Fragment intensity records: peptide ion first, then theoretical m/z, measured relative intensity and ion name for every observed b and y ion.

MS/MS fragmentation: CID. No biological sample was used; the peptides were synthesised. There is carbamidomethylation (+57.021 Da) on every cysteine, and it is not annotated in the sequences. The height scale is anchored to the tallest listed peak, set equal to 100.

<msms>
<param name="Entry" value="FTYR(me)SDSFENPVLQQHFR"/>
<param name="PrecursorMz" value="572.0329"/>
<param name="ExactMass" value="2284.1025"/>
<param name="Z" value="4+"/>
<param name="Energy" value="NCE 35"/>
<x>249.123 276.821 294.156 322.187 342.194 380.209 392.685 412.187 414.727 423.223 436.201 459.246 464.262 472.246 501.256 509.735 512.788 539.599 582.303 587.305 625.315 631.278 634.331 655.315 669.336 679.804 704.338 707.865 713.352 715.363 729.338 751.381 784.362 785.880 808.894 828.448 871.394 1018.463 1147.505</x>
<int>7 2 2 4 11 4 5 2 5 5 3 7 7 7 12 6 70 5 1 4 9 15 22 3 3 100 3 16 34 9 2 14 6 4 3 7 6 3 3</int>
<annotation>"b2" "y6+++" "y4++" "y2" "y8+++" "y9+++" "b6++" "b3" "y6++" "y10+++" "b7++" "y3" "y7++" "y11+++" "y12+++" "b8++" "y8++" "y13+++" "b4" "y4" "y15+++" "b10++" "y10++" "b16+++" "b5" "b11++" "b17+++" "y11++" "y17+++" "y5" "b12++" "y12++" "b6" "b13++" "y13++" "y6" "b7" "b8" "b9"</annotation>
</msms>

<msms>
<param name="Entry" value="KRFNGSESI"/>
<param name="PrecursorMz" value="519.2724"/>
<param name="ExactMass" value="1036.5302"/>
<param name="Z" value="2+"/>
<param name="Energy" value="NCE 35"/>
<x>219.134 285.203 345.688 348.177 410.209 432.272 435.209 453.725 455.225 492.230 546.315 603.336 606.273 690.368 753.341 819.411 906.443 909.442</x>
<int>35 8 7 4 66 5 3 100 2 11 15 10 2 12 8 62 9 11</int>
<annotation>"y2" "b2" "b6++" "y3" "b7++" "b3" "y4" "b8++" "y8++" "y5" "b4" "b5" "y6" "b6" "y7" "b7" "b8" "y8"</annotation>
</msms>

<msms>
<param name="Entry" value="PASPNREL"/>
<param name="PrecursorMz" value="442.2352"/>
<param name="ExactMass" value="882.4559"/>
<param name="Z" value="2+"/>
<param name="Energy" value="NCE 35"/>
<x>169.097 256.129 312.167 314.674 358.190 376.688 393.709 417.246 531.289 623.326 628.341 715.373 752.369 786.410</x>
<int>39 35 3 7 15 24 1 3 5 3 75 100 4 20</int>
<annotation>"b2" "b3" "b6++" "y5++" "y6++" "b7++" "y7++" "y3" "y4" "b6" "y5" "y6" "b7" "y7"</annotation>
</msms>

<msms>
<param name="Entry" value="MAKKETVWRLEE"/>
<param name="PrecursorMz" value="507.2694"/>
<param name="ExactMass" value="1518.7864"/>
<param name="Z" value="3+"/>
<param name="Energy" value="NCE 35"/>
<x>148.060 203.085 277.103 294.662 331.180 345.186 366.687 390.187 394.720 416.222 459.275 466.745 487.760 531.267 546.288 565.811 588.317 595.314 622.353 659.362 686.874 689.365 694.880 732.367 788.433 831.436 932.484 1061.526</x>
<int>5 8 4 11 2 3 5 5 21 8 9 5 6 1 15 16 10 10 26 62 94 5 100 86 6 9 3 2</int>
<annotation>"y1" "b2" "y2" "b5++" "b3" "b6++" "y5++" "y3" "b7++" "y6++" "b4" "y7++" "b8++" "y8++" "y4" "b9++" "b5" "y9++" "b10++" "y10++" "b11++" "b6" "y11++" "y5" "b7" "y6" "y7" "y8"</annotation>
</msms>